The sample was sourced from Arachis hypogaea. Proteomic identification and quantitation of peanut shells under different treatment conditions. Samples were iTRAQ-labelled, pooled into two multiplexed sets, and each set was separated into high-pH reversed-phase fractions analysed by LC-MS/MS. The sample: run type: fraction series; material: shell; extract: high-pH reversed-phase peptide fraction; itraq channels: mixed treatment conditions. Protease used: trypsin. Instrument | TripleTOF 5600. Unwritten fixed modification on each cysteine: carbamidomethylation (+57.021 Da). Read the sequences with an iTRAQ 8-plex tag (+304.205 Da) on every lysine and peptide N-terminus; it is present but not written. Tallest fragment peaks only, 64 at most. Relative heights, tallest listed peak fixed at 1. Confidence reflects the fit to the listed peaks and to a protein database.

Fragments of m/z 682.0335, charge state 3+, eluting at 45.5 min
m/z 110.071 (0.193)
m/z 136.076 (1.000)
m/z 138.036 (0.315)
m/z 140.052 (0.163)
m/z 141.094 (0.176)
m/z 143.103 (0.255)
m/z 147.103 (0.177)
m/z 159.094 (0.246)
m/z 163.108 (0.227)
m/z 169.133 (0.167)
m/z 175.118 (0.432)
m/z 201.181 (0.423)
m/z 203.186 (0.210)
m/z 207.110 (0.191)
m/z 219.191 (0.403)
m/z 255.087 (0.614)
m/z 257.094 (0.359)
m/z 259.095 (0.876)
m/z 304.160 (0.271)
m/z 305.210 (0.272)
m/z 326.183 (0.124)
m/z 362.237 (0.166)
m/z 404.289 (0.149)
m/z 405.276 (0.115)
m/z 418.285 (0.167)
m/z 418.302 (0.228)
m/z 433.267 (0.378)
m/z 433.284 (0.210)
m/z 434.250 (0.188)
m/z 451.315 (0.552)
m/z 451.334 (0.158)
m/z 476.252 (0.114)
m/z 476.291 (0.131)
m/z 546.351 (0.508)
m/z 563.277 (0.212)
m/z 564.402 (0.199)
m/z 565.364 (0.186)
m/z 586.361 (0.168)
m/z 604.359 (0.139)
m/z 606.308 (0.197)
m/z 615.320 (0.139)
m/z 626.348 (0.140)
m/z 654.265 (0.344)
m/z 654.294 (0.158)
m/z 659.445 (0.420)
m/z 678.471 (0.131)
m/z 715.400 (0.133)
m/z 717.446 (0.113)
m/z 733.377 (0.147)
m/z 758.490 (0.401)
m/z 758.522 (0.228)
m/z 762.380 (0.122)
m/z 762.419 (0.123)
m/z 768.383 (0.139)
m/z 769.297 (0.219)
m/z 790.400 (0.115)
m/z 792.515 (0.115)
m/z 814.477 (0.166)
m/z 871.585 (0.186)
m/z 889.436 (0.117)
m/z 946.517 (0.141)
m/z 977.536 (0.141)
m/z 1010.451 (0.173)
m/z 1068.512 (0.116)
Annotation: 136.076 (immonium Y); 175.118 (y1); 305.210 (tag ion); 405.276 (a1); 433.267 (b1); 546.351 (b2); 654.265 (y5); 659.445 (b3); 758.522 (b4); 769.297 (y6); 871.585 (b5); 1010.451 (y9)
First choice: QILVIYAAVN(+0.98)GFCDR - secure, 99%
PTMs: deamidation on N10; Formula: C85[13C]7H146N23[15N]O26S; Cleavages seen: 9 of 14; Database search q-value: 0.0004; Protein match: ATP synthase subunit alpha (atp1, A0A8F2YUP9); Position in protein: 444-458